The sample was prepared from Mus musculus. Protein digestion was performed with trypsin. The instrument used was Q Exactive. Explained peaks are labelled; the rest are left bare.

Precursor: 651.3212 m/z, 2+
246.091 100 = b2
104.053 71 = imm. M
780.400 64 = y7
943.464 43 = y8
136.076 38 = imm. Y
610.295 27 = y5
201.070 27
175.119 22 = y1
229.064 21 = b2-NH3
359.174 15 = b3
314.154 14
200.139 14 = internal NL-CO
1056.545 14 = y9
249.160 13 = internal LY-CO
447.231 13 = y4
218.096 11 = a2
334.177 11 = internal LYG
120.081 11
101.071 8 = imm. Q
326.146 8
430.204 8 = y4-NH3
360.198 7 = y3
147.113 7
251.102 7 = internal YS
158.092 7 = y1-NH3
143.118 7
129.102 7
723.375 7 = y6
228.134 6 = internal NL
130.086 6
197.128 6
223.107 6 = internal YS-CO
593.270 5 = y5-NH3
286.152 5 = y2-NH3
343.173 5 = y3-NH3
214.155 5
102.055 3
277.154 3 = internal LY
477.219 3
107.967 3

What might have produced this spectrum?
MNLYGIYSGQR (prob. 0.99)

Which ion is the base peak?
The signal at m/z 246.091 is annotated b2: the first 2 residues (MN), charge 1+.

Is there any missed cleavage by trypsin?
No missed cleavages.